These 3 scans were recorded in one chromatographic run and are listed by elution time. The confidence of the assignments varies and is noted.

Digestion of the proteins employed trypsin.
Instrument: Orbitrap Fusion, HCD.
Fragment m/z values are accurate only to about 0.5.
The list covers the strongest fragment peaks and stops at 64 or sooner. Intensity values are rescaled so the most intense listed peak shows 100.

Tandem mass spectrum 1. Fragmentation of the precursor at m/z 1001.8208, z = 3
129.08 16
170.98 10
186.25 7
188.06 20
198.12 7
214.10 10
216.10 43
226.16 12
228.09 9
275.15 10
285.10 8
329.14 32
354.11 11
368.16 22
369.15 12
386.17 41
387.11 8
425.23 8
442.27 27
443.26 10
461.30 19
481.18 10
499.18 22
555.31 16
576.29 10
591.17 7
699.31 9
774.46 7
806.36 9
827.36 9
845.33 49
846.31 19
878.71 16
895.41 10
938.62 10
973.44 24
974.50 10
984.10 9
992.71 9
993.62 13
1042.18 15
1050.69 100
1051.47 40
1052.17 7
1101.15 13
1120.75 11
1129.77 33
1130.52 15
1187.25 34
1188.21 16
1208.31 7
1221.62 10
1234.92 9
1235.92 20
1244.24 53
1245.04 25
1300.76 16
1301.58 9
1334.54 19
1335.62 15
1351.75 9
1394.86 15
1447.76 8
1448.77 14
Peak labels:
y1-H2O: 129.08
a2: 188.06
b2-H2O: 198.12
b2: 216.10
y2: 275.15
b3-H2O: 285.10
b4-H2O: 386.17
y3: 461.30
b5-H2O: 499.18
y4: 576.29
y14²⁺: 774.46
y7-H2O: 827.36
y7: 845.33
y7 isotope: 846.31
y8: 973.44
y8 isotope: 974.50
y19²⁺: 1050.69
y20²⁺: 1101.15
y21²⁺: 1129.77
y22²⁺: 1187.25
y23²⁺: 1244.24
y24²⁺: 1300.76
y26²⁺: 1394.86
Interpretation: NTSTINN(+0.98)GTPQQAQSMAATIKPGDDWKK - 55%; or NTSTIN(+0.98)NGTPQQAQSMAATIKPGDDWKK - 15%; or NTSTINNGTPQQAQ(+0.98)SMAATIKPGDDWKK - 5%; or NTSTINNGTPQQ(+0.98)AQSMAATIKPGDDWKK - 5%; or something unlisted - 20%
These differ only in where the modification sits.
Protein's organism: Mus musculus

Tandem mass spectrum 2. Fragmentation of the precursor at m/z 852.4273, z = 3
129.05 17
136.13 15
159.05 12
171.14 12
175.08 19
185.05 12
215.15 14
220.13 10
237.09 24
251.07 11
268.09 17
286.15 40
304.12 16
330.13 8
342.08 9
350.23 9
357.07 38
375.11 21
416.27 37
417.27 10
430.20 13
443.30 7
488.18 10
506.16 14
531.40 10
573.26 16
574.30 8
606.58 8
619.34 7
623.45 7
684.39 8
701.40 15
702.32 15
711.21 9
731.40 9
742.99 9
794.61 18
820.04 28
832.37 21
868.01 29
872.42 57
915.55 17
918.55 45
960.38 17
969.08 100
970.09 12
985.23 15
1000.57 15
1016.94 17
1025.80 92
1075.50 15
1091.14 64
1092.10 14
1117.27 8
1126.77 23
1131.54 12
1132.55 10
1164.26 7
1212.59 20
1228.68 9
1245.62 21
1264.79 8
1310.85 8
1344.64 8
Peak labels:
y1-H2O: 129.05
a2: 175.08
b2-H2O: 185.05
y2-NH3 or b3-H2O: 286.15
b3: 304.12
b4-H2O: 357.07
b4: 375.11
y3: 416.27
y3 isotope: 417.27
b5-H2O: 488.18
b5: 506.16
y4: 531.40
b6: 619.34
y10²⁺: 623.45
b7-H2O: 702.32
y13²⁺: 794.61
y14²⁺: 868.01
y7: 872.42
y15²⁺: 918.55
y16²⁺: 969.08
y8: 1000.57
y17²⁺: 1025.80
y18²⁺: 1091.14
y19²⁺: 1126.77
y9: 1131.54
y9 isotope: 1132.55
y10: 1245.62
y11: 1344.64
Interpretation: N(+0.98)STAMLTTFNEVNMKPIMDLRK - 98%
Molecular formula: C109H183N29O35S3
Theoretical neutral mass: 2554.2594 Da
Precursor error: +0.3 ppm

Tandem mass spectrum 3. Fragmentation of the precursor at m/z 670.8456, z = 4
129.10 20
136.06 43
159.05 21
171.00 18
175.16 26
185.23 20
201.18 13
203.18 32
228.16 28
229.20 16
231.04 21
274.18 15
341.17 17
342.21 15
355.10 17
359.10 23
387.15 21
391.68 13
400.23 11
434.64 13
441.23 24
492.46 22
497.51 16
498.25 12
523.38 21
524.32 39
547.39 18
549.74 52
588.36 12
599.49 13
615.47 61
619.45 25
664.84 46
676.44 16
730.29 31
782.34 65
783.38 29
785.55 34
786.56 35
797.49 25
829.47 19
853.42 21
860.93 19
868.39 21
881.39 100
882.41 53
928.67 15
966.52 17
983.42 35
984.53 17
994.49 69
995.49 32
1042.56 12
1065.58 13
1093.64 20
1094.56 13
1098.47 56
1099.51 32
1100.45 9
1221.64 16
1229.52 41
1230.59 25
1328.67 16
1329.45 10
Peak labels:
Imm-Y: 136.06
Imm-W: 159.05
y1: 175.16
y2: 274.18
y3: 387.15
y8²⁺: 492.46
b8²⁺: 498.25
y4: 524.32
y9²⁺: 549.74
y12²⁺: 730.29
y6: 797.49
y7: 868.39
y8-NH3: 966.52
y8: 983.42
y8 isotope: 984.53
Interpretation: K(+43.01)FFPGYVLVQMVMNDASWHLVR - 15%; or (+43.01)-KFFPGYVLVQMVMNDASWHLVR - 15%; or something unlisted - 70%
These differ only in where the modification sits.